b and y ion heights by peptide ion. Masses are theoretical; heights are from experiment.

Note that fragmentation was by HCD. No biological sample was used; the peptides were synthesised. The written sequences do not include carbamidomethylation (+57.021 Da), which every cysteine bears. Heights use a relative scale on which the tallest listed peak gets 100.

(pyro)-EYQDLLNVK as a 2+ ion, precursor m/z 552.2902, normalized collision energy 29
147.113 66 y1
246.181 29 y2
275.103 35 b2
360.224 63 y3
403.161 42 b3
415.243 20 y7(2+)
473.308 79 y4
518.188 98 b4
586.392 43 y5
631.272 16 b5
701.419 100 y6
829.478 16 y7

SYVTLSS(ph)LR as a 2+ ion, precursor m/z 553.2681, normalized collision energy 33
175.119 17 y1
251.103 100 b2
288.203 18 y2
350.171 12 b3
451.219 7 b4
455.201 4 y3
542.233 10 y4
655.317 18 y5
756.365 50 y6
855.434 26 y7

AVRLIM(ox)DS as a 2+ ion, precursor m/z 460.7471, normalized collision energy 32
106.050 23 y1
171.113 7 b2
221.077 29 y2
277.195 7 b5(2+)
327.214 33 b3
350.712 3 b6(2+)
368.112 11 y3
408.226 2 b7(2+)
440.298 36 b4
553.382 100 b5
700.417 42 b6
750.381 14 y6
815.444 13 b7
849.450 2 y7

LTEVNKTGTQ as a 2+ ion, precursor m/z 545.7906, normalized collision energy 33
147.076 44 y1
215.139 50 b2
248.124 9 y2
344.182 18 b3
406.193 12 y4
443.250 8 b4
534.288 38 y5
648.331 100 y6
747.400 80 y7
876.442 92 y8
977.490 36 y9

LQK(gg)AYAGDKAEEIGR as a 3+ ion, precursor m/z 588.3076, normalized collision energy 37
175.119 20 y1
232.140 15 y2
242.150 18 b2
345.224 30 y3
401.725 12 y7(2+)
459.238 4 y8(2+)
474.267 38 y4
484.288 13 b3
487.749 18 y9(2+)
523.267 31 y10(2+)
603.310 66 y5
604.799 32 y11(2+)
640.318 34 y12(2+)
674.347 100 y6
761.386 15 y13(2+)
802.442 44 y7
917.469 12 y8
974.490 51 y9
1045.527 48 y10
1208.591 29 y11
1279.628 21 y12

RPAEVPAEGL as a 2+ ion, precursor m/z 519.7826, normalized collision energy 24
132.102 19 y1
189.123 63 y2
318.166 12 y3
325.685 10 b6(2+)
361.203 6 b7(2+)
389.203 1 y4
425.725 22 b8(2+)
454.241 37 b4
486.256 43 y5
553.309 81 b5
585.324 5 y6
650.362 1 b6
721.399 51 b7
850.442 100 b8
907.463 41 b9

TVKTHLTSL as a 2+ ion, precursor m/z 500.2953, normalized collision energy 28
132.102 11 y1
201.123 51 b2
219.134 53 y2
284.166 7 b5(2+)
320.182 19 y3
329.218 2 b3
340.708 14 b6(2+)
391.232 45 b7(2+)
400.237 29 y7(2+)
430.266 5 b4
433.266 4 y4
434.748 30 b8(2+)
449.771 14 y8(2+)
567.325 23 b5
570.325 9 y5
671.372 17 y6
680.409 32 b6
781.457 33 b7
799.467 100 y7
868.489 4 b8
898.536 4 y8

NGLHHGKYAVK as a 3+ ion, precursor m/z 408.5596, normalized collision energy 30
147.113 100 y1
172.072 24 b2
240.644 4 y4(2+)
246.181 28 y2
285.156 5 b3
317.218 21 y3
333.203 10 y6(2+)
401.732 32 y7(2+)
422.215 3 b4
470.262 66 y8(2+)
480.282 40 y4
489.749 9 b9(2+)
526.804 14 y9(2+)
555.314 63 y10(2+)
616.295 4 b6
665.398 33 y6
802.457 39 y7